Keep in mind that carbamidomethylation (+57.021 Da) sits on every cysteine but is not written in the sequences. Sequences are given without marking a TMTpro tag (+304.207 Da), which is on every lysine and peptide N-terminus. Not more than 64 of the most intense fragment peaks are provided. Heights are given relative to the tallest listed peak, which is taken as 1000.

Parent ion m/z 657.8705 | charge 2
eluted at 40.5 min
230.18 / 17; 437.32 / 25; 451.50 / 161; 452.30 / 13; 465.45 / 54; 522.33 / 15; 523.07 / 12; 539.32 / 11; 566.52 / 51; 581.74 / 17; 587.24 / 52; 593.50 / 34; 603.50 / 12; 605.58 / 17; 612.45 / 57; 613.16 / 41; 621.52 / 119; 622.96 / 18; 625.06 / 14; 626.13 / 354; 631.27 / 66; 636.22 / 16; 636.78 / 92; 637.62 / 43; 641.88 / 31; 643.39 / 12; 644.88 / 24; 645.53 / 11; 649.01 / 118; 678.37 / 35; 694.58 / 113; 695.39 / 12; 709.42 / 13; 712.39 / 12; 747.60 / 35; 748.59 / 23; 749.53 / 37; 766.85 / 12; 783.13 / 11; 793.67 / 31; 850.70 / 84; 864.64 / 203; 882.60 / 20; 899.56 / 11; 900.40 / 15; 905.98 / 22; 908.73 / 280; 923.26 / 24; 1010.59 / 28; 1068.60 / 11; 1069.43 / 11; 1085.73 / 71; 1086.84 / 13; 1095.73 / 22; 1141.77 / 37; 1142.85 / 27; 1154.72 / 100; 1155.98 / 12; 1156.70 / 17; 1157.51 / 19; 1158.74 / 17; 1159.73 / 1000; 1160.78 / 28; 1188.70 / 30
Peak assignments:
451.50  y1
850.70  y6
465.45  b1
864.64  b6
437.32  a1
649.01  precursor-H2O^2
452.30  y1+i
Peptide candidates: {"CGGVDAK": "moderate", "CGGVADK": "very low"}
Neutral mass: 1313.726 Da

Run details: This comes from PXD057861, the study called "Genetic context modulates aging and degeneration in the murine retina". This sample is of Mus musculus origin. The sample: material: retina; mixed conditions: nine mouse strains at 4, 12 and 18 months, both sexes, plus pooled carrier channel. For digestion, trypsin was used. Measured on Orbitrap Eclipse (CID). Fragment tolerance: 0.5 m/z.